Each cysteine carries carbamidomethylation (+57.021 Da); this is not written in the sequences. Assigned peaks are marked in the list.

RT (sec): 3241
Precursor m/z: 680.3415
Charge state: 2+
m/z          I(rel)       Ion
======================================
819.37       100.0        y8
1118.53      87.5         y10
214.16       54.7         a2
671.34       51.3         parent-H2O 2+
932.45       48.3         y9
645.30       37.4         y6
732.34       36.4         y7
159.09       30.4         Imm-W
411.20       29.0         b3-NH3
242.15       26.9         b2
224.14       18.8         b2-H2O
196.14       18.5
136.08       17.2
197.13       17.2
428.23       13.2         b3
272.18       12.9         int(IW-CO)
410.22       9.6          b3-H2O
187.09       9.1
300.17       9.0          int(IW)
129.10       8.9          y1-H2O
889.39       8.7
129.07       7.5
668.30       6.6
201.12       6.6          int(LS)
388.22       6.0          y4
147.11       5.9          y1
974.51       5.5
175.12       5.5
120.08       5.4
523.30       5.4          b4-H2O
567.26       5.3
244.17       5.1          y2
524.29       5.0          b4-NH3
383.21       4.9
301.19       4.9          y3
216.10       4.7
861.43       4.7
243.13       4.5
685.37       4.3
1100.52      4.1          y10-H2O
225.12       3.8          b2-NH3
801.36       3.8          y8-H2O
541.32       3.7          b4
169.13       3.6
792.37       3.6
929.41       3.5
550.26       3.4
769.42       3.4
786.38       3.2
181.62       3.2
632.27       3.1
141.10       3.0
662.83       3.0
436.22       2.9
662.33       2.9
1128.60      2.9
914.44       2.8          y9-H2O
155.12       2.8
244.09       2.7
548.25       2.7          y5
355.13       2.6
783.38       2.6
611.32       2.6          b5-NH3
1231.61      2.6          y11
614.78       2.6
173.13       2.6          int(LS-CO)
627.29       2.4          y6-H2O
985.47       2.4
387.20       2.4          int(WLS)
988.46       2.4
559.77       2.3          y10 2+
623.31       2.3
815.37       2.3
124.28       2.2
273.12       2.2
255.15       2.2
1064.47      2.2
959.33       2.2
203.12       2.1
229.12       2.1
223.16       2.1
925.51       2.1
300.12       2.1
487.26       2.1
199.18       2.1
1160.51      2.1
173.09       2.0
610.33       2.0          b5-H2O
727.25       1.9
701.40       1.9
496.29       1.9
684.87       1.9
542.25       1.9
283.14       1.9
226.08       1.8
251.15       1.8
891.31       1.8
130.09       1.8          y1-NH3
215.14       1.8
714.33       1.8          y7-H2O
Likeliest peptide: QIWLSSPCSGPK (almost certain)
Mods: only the fixed ones; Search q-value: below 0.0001; Order not fixed by the main ion series: none
Further peaks fit a co-eluting peptide: GGHMDDGGYSMNFTMSSSR, charge 3, m/z 679.60; its peaks: y1 175.12, y4 436.22, y5 567.26, y6 668.30, b8 727.25, y7 815.37, y8 929.41

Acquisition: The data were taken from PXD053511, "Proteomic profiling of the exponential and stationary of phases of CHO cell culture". Material from Cricetulus griseus was analysed. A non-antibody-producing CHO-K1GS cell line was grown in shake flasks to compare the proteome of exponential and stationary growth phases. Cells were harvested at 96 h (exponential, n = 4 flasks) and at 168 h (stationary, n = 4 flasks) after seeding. Experimental condition: strain: CHO-K1GS (non-antibody producing); material: cell pellet; medium: CD FortiCHO with 4 mM L-glutamine; treatment: cycloheximide before harvest; dose: 100 µg/ml for 5 min; time: 96 h (exponential phase). Protease: trypsin. Fragmentation was carried out by HCD, with Orbitrap Eclipse as the instrument.